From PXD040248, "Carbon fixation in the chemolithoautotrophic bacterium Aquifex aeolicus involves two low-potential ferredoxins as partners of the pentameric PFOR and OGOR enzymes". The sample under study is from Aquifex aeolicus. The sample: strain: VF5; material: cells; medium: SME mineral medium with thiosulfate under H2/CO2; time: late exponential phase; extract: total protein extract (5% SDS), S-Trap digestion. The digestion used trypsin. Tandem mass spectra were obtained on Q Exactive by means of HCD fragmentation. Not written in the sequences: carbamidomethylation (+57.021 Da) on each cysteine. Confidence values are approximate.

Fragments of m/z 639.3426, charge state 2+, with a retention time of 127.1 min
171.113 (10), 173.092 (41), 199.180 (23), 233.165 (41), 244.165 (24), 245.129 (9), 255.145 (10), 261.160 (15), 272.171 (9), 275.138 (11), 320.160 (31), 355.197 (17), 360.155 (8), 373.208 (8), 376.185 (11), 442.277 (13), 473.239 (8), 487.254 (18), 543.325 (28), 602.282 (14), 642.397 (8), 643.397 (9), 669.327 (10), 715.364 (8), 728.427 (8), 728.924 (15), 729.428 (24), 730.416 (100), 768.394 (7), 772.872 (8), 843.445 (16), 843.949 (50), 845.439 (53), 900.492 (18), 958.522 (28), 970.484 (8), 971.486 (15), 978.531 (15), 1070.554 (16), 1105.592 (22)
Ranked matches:
#1 GLEPLVIYMDK 0.90
Monoisotopic mass: 1276.6737 Da | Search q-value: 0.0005 | Source protein: Thiol:disulfide interchange protein (dsbC, O67863) | Position in protein: 57-67 | Species: Aquifex aeolicus | Measured neutral mass: 1276.671 Da | Residues the ladder does not order: G1-L2, P4-L5, I7-K11
Peak labels:
mz,ion
669.327,y5+
768.394,y6+
978.531,y8+
171.113,b2+
376.185,y6-NH3++